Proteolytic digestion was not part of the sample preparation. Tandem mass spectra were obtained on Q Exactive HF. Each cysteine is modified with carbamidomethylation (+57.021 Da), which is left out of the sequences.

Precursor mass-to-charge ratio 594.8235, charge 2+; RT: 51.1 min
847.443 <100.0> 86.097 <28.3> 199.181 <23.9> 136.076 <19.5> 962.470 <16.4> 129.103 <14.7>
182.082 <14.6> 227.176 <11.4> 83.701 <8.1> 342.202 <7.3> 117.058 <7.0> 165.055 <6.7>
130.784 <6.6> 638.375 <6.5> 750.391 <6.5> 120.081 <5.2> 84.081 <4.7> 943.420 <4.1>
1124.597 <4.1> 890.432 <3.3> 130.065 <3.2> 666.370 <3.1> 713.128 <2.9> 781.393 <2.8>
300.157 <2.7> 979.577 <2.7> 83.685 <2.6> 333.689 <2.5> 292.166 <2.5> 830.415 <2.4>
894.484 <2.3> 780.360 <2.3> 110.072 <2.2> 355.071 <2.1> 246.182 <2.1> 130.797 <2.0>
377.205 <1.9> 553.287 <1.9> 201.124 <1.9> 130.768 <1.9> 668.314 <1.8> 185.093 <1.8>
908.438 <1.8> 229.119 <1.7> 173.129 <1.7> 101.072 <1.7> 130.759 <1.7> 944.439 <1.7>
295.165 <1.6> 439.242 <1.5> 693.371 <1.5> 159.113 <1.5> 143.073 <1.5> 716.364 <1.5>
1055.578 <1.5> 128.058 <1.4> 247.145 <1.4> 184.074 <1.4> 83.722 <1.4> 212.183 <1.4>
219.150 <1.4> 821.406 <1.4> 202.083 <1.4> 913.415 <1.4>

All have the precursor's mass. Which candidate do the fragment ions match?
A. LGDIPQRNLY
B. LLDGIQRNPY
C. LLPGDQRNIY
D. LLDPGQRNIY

Candidate D: LLDPGQRNIY. The number of matched b and y ions is 4 for A, 5 for B, 6 for C and 9 for D.

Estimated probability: 0.99
Fragment matches:
182.082  y1
295.165  y2
693.371  y5
750.391  y6
847.443  y7
962.470  y8
227.176  b2
342.202  b3
894.484  b8
830.415  y7-NH3
199.181  a2
201.124  LD-CO internal
229.119  LD internal
439.242  PGQR internal
553.287  PGQRN internal
666.370  PGQRNI internal
86.097  Imm-L/I
101.072  Imm-Q
136.076  Imm-Y